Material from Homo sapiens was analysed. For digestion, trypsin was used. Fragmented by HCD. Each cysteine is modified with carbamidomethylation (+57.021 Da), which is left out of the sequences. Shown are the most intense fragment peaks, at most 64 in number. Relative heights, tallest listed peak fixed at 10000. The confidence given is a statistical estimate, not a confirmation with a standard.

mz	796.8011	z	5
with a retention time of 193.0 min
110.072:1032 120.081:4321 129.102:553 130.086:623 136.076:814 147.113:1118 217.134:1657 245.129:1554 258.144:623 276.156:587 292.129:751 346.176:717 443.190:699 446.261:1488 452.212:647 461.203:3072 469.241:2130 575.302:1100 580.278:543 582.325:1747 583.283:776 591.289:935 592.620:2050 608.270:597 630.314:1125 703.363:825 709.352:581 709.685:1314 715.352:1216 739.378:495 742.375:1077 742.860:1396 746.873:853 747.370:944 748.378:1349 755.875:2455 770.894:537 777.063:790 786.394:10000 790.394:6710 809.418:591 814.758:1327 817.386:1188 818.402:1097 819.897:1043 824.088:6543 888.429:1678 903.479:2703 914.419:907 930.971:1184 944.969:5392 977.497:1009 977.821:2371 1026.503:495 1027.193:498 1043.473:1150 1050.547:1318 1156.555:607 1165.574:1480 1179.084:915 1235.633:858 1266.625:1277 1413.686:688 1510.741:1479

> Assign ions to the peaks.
[(147.113, "y1 +K"), (276.156, "y2 +E"), (446.261, "y4 +GL"), (575.302, "y5 +E"), (703.363, "y6 +Q"), (790.394, "y7 +S"), (903.479, "y8 +L"), (1050.547, "y9 +F"), (1165.574, "y10 +D"), (1266.625, "y11 +T"), (1413.686, "y12 +F"), (1510.741, "y13 +P"), (755.875, "y13(2+)"), (591.289, "b5"), (817.386, "b7 +PE"), (742.860, "b13(2+)"), (819.897, "b15(2+) +PG"), (888.429, "b16(2+) +H"), (592.620, "b16(3+)"), (944.969, "b17(2+) +I"), (630.314, "b17(3+)"), (715.352, "b20(3+) +PGT"), (748.378, "b21(3+) +V"), (1179.084, "b22(2+) +N"), (786.394, "b22(3+)"), (1235.633, "b23(2+) +I"), (824.088, "b23(3+)"), (1026.503, "b28(3+)"), (129.102, "y1-18"), (130.086, "y1-17"), (258.144, "y2-18"), (746.873, "y13-18(2+)"), (217.134, "internal PF-28"), (245.129, "internal PF"), (346.176, "internal PFT"), (461.203, "internal PFTD"), (469.241, "internal PGTVN"), (582.325, "internal PGTVNI"), (608.270, "internal PFTDF"), (110.072, "H immonium"), (120.081, "F immonium"), (747.370, "y13-18(2+) isotope")]

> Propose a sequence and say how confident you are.
FRGTEPEPRDGIEPGHIPGTVNIPFTDFLSQEGLEK
Reliability: 99%
Not ruled out: none found

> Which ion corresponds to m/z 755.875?
m/z: 755.875 | Ion: y13(2+) | Description: the last 13 residues (PFTDFLSQEGLEK), charge 2+